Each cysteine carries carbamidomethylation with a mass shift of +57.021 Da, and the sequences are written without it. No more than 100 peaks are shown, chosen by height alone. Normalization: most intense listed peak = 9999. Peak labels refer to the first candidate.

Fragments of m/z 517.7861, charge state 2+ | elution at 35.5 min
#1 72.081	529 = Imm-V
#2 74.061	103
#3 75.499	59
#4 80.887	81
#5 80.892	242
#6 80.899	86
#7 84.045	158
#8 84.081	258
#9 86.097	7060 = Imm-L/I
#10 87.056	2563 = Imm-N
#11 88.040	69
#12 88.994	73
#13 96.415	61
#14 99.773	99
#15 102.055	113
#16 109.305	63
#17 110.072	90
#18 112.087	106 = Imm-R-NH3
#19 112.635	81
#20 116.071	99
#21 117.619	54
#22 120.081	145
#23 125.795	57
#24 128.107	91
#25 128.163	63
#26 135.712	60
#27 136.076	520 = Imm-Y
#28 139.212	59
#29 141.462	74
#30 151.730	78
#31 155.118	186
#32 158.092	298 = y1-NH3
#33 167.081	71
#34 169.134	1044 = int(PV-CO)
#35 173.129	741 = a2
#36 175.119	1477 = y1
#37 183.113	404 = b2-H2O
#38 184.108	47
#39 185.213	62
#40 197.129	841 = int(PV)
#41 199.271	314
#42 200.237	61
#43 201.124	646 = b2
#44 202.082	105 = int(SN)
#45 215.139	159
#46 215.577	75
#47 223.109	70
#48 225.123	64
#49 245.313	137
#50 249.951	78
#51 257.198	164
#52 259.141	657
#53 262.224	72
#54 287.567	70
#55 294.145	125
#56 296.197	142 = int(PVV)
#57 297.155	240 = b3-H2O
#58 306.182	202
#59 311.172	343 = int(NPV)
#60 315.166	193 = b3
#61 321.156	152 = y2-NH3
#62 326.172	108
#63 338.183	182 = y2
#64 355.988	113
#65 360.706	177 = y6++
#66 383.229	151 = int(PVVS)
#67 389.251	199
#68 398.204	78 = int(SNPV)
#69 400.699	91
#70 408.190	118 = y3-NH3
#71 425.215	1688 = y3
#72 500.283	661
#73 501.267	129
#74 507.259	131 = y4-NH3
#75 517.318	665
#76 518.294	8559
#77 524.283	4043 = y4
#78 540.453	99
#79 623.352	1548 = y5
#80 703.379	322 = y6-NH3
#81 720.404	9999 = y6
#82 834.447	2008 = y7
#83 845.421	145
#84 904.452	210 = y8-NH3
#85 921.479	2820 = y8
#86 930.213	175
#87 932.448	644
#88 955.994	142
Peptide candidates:
  ISNPVVSYR	99%
Mods: none; Molecular formula: C46H75N13O14; Calculated monoisotopic mass: 1033.5556 Da; Precursor mass error: +1.9 ppm; Share of listed intensity explained: 71%; Backbone bonds with an ion: 8 of 8; From protein: Tr-type G domain-containing protein (A0A5K4F8X9); Precursor neutral mass: 1033.558 Da; Residues whose order the peaks leave open: none

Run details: The biological source of the sample is Schistosoma mansoni. Conditions of this sample: material: esophageal fragment; time: adult, 45 days after mouse infection. enzyme=trypsin.